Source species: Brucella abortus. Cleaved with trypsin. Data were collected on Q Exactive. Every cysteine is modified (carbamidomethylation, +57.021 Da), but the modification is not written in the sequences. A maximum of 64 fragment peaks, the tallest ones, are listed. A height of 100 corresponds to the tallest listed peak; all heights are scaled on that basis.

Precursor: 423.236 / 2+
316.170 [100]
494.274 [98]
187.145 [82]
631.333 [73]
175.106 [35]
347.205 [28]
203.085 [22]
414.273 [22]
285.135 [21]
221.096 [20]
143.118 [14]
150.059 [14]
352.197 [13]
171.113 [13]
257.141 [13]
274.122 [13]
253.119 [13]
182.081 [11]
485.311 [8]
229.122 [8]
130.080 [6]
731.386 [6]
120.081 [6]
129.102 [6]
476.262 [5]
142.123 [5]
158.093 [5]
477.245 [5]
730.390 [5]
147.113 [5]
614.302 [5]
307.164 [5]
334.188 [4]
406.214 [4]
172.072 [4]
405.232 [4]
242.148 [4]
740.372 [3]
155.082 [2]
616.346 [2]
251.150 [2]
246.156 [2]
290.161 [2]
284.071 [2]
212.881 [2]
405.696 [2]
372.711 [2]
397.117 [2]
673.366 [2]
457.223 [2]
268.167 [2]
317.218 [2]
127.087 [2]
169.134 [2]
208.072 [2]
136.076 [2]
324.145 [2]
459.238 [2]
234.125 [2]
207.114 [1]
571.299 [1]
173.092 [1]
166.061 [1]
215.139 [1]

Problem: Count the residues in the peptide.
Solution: 7 residues in total.

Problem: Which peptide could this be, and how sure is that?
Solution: TIHFTAR
Match probability: 0.99

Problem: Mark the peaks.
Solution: y5^2 at 316.170, y4 at 494.274, a2 at 187.145, y5 at 631.333, y3 at 347.205, int HF at 285.135, b3 at 352.197, int HF-CO at 257.141, imm F at 120.081, y4-H2O at 476.262, y1-NH3 at 158.093, y4-NH3 at 477.245, y5-NH3 at 614.302, y5-H2O^2 at 307.164, b3-H2O at 334.188, int TA-H2O at 155.082, int IH at 251.150, y2 at 246.156, y6^2 at 372.711, int HFTA at 457.223, int TA at 173.092, b2 at 215.139

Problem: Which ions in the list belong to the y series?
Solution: y2, y3, y4, y5 and y6.

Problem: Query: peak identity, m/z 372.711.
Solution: m/z 372.711: y6^2, the last 6 residues (IHFTAR), charge 2+.

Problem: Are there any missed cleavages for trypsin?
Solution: None.